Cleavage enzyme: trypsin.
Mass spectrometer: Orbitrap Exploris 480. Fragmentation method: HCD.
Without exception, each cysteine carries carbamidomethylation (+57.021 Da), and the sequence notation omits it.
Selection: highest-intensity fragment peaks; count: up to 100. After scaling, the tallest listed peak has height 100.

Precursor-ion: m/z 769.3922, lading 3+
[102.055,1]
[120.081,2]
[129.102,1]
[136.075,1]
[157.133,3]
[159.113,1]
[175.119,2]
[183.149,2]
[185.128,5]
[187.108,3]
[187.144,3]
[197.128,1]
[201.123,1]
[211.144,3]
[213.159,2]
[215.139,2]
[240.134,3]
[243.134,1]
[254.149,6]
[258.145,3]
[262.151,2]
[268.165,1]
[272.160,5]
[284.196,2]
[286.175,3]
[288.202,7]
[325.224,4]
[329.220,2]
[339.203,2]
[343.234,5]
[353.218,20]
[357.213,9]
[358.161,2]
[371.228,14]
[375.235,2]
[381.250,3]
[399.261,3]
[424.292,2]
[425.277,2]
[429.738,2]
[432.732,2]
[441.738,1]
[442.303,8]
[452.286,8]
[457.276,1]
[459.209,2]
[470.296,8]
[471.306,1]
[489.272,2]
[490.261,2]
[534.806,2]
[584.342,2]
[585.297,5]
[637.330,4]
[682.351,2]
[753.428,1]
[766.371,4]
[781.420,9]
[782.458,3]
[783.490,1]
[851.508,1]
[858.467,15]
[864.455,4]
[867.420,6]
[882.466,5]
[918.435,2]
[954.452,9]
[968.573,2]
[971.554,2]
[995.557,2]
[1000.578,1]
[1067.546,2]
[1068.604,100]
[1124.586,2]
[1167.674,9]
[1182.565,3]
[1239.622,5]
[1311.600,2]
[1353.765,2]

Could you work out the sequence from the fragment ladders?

From precursor m/z 769.3922 and charge 3+, the neutral mass comes to 2305.155 Da.

Start at 19.018 (water plus a proton) and follow the y series from the C-terminus:
y1 175.119: +156.101 = R
y2 262.151: +87.032 = S
y3 375.235: +113.084 = L/I
y4 490.261: +115.026 = D
y5 637.330: +147.069 = F
y6 766.371: +129.041 = E
y7 867.420: +101.049 = T
y8 954.452: +87.032 = S
y9 1067.546: +113.094 = L/I
y10 1182.565: +115.019 = D
y11 1311.600: +129.035 = E
MH+ - last y ion: 994.56 = an unassigned stretch

Series: b; read from: N-terminus; start: a proton (1.007):
b? 585.297: +584.290 = an unassigned stretch
b? 682.351: +97.054 = P
b? 781.420: +99.069 = V
b? 882.466: +101.046 = T
b? 995.557: +113.091 = L/I
b? 1124.586: +129.029 = E
b? 1239.622: +115.036 = D

So far the sequence reads [gap 584.290]PVTLEDLSTEFDLSR, with masses in place of the unread parts. Leu and Ile weigh the same, so both are written L.

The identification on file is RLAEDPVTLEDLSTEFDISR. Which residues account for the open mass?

The gap of 584.290 is RLAED, calculated 584.292.
Its calculated mass is 2305.144 Da, and the precursor gives 2305.155.

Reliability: firm, 99%
Fragment annotation: imm E at 102.06, imm F at 120.08, y1+ at 175.12, y2+ at 262.15, internal LED at 358.16, y3+ at 375.24, b8-H2O++ at 432.73, b8++ at 441.74, internal TLED at 459.21, b9-H2O++ at 489.27, y4+ at 490.26, b5+ at 585.30, y5+ at 637.33, b6+ at 682.35, a7+ at 753.43, y6+ at 766.37, b7+ at 781.42, b8-H2O+ at 864.46, y7+ at 867.42, b8+ at 882.47, y8+ at 954.45, b9+ at 995.56, y9+ at 1067.55, b10+ at 1124.59, y10+ at 1182.57, b11+ at 1239.62, y11+ at 1311.60
Probable second peptide in the scan: LASVVPLPTGSLDLR/2 at m/z 769.45, with b2+ at 185.13, b3+ at 272.16, y2+ at 288.20, b4+ at 371.23, b5+ at 470.30, y8+ at 858.47, y9+ at 971.55, y10+ at 1068.60, y11+ at 1167.67, y13+ at 1353.77